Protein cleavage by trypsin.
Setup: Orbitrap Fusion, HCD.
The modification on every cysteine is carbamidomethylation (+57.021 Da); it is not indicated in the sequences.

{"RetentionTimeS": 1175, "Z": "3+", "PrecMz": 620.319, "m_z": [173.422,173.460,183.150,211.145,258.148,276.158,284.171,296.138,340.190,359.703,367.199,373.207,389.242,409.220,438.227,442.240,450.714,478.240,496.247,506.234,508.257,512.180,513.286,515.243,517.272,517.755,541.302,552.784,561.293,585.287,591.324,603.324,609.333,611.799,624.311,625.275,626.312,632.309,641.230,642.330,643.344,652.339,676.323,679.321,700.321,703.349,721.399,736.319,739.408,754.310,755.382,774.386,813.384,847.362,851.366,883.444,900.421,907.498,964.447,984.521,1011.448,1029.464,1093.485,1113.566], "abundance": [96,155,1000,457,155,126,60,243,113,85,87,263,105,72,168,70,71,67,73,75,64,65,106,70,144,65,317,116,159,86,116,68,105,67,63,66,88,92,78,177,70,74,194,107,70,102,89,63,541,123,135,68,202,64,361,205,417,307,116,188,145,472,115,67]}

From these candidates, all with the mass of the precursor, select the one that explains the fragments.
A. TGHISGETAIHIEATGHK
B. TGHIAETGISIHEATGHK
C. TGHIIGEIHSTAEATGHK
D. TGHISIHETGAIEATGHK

D fits best. Count the b and y ions that match: 8 for A, 6 for B, 6 for C and 12 for D.

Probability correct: 0.99
What each peak is:
mz,ion
284.171,y2
296.138,b3
409.220,b4
438.227,b8^2
442.240,y4
478.240,b5-H2O
496.247,b5
508.257,b10-H2O^2
513.286,y5
552.784,b11^2
591.324,b6-H2O
609.333,b6
624.311,y6-H2O
642.330,y6
984.521,y10
1113.566,y11